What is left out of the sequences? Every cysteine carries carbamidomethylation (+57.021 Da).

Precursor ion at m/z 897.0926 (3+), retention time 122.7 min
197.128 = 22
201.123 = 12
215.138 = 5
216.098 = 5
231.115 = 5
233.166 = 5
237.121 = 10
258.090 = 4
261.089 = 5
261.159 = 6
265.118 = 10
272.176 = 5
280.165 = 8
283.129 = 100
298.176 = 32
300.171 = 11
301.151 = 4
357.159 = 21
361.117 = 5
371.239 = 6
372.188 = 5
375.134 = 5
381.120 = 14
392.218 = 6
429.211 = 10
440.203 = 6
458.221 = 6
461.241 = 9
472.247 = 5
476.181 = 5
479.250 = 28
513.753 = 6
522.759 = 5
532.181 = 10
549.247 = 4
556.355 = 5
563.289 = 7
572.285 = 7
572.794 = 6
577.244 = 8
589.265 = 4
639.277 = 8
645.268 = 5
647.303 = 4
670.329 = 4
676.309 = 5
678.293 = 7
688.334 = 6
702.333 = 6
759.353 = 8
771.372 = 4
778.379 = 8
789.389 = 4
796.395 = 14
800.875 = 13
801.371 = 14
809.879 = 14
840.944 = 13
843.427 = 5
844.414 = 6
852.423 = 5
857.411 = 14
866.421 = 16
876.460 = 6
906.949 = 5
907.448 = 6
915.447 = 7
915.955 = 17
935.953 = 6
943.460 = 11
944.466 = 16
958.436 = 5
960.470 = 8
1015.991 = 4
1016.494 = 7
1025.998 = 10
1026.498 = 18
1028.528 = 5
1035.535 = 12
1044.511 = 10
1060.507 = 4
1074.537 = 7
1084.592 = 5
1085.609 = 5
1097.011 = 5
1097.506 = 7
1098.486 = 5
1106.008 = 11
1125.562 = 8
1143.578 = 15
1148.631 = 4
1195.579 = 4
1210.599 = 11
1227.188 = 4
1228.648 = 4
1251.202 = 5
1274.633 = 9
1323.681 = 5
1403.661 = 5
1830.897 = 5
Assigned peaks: y2 +TY at 283.129, y4 +PV at 479.250, y5 +C at 639.277, y8 +VGY at 958.436, b7 at 796.395, b8 +F at 943.460, b9 +T at 1044.511, b9^2 at 522.759, b10 +V at 1143.578, b12 +ME at 1403.661, b12^2 at 702.333, b13^2 +N at 759.353, b14^2 +T at 809.879, b15^2 +L at 866.421, b16 +V at 1830.897, b16^2 at 915.955, b17^2 +G at 944.466, b18^2 +Y at 1025.998, b19^2 +C at 1106.008, y2-18 at 265.118, y4-18 at 461.241, b7-18 at 778.379, b9-18 at 1026.498, b9-18^2 at 513.753, b10-18 at 1125.562, b10-18^2 at 563.289, b14-18^2 at 800.875, b14-17^2 at 801.371, b15-18^2 at 857.411, b16-18^2 at 906.949, b16-17^2 at 907.448, b17-17^2 at 935.953, b19-18^2 at 1097.011, b19-17^2 at 1097.506, int. PV at 197.128, int. TV at 201.123, int. TL at 215.138, int. NT at 216.098, int. VM at 231.115, int. CP at 258.090, int. ME at 261.089, int. PVT-18 at 280.165, int. PVT at 298.176, int. NSV at 301.151, int. CPV at 357.159, int. MEN at 375.134, int. GYC at 381.120, int. ENTL at 458.221, int. MENT at 476.181
Sequence: TKHENSVFTVMENTLVGYCPVTY
Certainty: firm, 99%
Molecular formula: C119H181N29O38S2 | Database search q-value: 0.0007 | Protein match: Vitellogenin (NEMVEDRAFT_v1g205229, A7S177) | Residues: 217-239 | Organism: Nematostella vectensis | Precursor neutral mass: 2688.256 Da | Peptide ends: one end was not made by the enzyme | Order taken from the database: T1-V7, M11-E12, P20-V21, T22-Y23

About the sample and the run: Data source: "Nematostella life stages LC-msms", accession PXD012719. Sample from Nematostella vectensis. Enzyme used for proteolysis: trypsin. The measurements used Q Exactive as the mass spectrometer and HCD for fragmentation.